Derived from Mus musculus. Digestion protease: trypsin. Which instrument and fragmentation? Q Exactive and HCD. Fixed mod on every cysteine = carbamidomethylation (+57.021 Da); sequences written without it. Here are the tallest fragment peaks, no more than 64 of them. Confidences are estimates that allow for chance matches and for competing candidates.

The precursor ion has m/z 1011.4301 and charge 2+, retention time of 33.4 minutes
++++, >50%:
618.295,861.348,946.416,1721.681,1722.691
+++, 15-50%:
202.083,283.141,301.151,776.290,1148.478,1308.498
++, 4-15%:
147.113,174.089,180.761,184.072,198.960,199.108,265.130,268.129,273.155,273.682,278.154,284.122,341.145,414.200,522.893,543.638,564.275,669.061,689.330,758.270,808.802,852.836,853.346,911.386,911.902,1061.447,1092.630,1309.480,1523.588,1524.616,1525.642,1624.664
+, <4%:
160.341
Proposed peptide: NSVPTSQCSDPCAPNEMK (confidence 0.99)
Mods: only the fixed ones; Chemical formula: C79H128N24O32S3; Cleavages seen: 12 of 17; Source protein: Metabotropic glutamate receptor 3 (Grm3, Q9QYS2); Residues: 502-519; Neutral mass: 2020.846 Da; Stretches of unproven order: N1-S2, S6-Q7, P11-C12, P14-E16
Labelled peaks: 147.113 (y_1) | 174.089 (a_2) | 184.072 (b_2-18) | 199.108 (int. PT) | 202.083 (b_2) | 273.155 (a_3) | 278.154 (y_2) | 283.141 (b_3-18) | 284.122 (b_3-17) | 301.151 (b_3) | 341.145 (int. PNE) | 414.200 (int. PTSQ) | 618.295 (y_5) | 689.330 (y_6) | 852.836 (y_15-17^2+) | 861.348 (y_15^2+) | 946.416 (y_8) | 1061.447 (y_9) | 1148.478 (y_10) | 1308.498 (y_11) | 1523.588 (y_13) | 1624.664 (y_14) | 1721.681 (y_15) | 1722.691 (y_15 isotope)